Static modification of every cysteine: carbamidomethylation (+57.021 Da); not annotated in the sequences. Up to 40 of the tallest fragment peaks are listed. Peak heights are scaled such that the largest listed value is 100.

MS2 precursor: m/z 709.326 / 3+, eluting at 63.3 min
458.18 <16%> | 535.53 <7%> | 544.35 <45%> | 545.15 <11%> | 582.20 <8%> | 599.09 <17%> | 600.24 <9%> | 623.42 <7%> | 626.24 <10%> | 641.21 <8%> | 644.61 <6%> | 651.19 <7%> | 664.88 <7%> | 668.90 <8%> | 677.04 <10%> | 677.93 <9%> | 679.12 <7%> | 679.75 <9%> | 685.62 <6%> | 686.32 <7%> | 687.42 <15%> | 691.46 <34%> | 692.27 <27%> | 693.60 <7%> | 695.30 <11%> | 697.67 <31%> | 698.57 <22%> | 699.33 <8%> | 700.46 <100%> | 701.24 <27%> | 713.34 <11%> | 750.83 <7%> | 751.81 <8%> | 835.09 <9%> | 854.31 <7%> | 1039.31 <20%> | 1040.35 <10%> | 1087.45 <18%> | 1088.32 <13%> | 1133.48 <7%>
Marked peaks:
1087.45 → y10
544.35 → y10²⁺
750.83 → y14²⁺
835.09 → y16²⁺ +PA
458.18 → b4
626.24 → b6 +PA
713.34 → b7 +S
1039.31 → b10 +PTQ
641.21 → b13²⁺ +PGS
582.20 → y5-NH3
695.30 → b7-H2O
854.31 → b17-H2O²⁺
1040.35 → b10 isotope
1088.32 → y10 isotope
Best match: PSLCPASPTQPGSSCPTPER [90%]
Modifications: only the fixed ones
Chemical formula: C87H140N26O32S2
Theoretical neutral mass: 2124.9568 Da
Cleavages seen: 5 of 19
Species: Mus musculus
Precursor neutral mass: 2124.956 Da
Order not shown by the fragments: P1-C4, P5-A6, P8-Q10, P11-S13, S14-R20

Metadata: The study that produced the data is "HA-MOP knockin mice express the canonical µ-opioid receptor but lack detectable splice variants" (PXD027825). Taxon: Mus musculus. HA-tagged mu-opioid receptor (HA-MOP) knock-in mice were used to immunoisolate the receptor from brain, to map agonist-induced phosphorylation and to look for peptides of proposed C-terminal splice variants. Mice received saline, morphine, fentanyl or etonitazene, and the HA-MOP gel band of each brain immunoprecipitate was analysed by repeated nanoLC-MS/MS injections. Brain lysate HA immunoprecipitation, reduction/alkylation, SDS-PAGE, in-gel trypsin digestion of HA-MOP band; nanoLC (Ultimate 3000) on LTQ Orbitrap Velos with decision-tree CID/ETD, 3-4 technical replicate injections. Conditions of this sample: material: brain HA immunoprecipitate, HA-MOP gel band; genotype: HA-MOP knock-in (HA-tagged Oprm1); treatment: etonitazene; dose: 30 µg/kg i.p; time: 30 min; extract: anti-HA immunoprecipitation, in-gel tryptic digest. Digestion enzyme: trypsin. Data were collected with CID fragmentation on LTQ Orbitrap Velos. Fragment tolerance: 0.5 m/z.